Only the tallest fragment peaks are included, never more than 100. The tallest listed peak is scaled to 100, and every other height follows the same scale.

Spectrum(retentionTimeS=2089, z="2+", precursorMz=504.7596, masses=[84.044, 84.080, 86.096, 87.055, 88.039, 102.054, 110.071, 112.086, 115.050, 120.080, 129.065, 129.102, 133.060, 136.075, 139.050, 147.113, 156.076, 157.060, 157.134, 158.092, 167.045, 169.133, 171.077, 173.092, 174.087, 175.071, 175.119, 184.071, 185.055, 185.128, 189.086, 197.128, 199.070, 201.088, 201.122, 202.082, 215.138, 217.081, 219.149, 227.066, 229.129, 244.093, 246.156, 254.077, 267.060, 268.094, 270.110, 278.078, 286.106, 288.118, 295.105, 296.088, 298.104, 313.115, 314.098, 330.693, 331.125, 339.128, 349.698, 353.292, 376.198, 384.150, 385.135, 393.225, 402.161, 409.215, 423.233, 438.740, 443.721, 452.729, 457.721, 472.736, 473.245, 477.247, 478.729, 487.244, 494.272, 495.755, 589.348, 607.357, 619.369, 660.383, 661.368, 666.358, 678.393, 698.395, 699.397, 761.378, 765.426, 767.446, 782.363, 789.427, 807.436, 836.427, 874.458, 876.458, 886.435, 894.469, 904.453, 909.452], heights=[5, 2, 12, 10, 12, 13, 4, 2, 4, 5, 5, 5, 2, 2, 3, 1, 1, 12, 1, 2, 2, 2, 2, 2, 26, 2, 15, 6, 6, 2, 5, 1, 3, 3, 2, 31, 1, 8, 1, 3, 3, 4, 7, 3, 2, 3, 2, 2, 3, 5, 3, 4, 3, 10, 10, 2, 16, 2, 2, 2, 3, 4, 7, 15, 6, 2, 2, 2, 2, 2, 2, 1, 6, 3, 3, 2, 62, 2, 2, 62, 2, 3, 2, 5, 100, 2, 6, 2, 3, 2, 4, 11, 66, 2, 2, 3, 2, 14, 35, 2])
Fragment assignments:
84.044	imm(E-H2O)
86.096	imm(L/I)
87.055	a1+
102.054	imm(E)
112.086	imm(R-NH3)
120.080	imm(F)
157.134	internal-AL-CO
158.092	y1-NH3+
173.092	internal-EA-CO
174.087	a2+
175.119	y1+
184.071	b2-H2O+
185.055	b2-NH3+
185.128	internal-AL
189.086	internal-SE-CO
197.128	internal-LT-H2O
199.070	internal-SE-H2O
201.088	internal-EA
202.082	b2+
215.138	internal-LT
217.081	internal-SE
229.129	y2-NH3+
246.156	y2+
270.110	internal-SEA-H2O
288.118	internal-SEA
313.115	b3-H2O+
314.098	b3-NH3+
330.693	y6-H2O++
331.125	b3+
376.198	y3-NH3+
384.150	b4-H2O+
385.135	b4-NH3+
393.225	y3+
402.161	b4+
477.247	y4-NH3+
494.272	y4+
495.755	precursor-H2O++
589.348	y5-H2O+
607.357	y5+
660.383	y6-H2O+
661.368	y6-NH3+
678.393	y6+
789.427	y7-H2O+
807.436	y7+
876.458	y8-H2O+
894.469	y8+
Leading candidate: NSEALTFAR
Reliability: 99%
Mods: none | Monoisotopic mass: 1007.5036 Da | Explained intensity: 75% | Taxon: Toxoplasma gondii | Measured neutral mass: 1007.505 Da

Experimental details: The sample originates from Toxoplasma gondii ME49. Sample conditions: strain: ME49; extract: in-gel tryptic digest. Enzymatic digestion was performed using trypsin. The experiment used Orbitrap Eclipse as its mass spectrometer.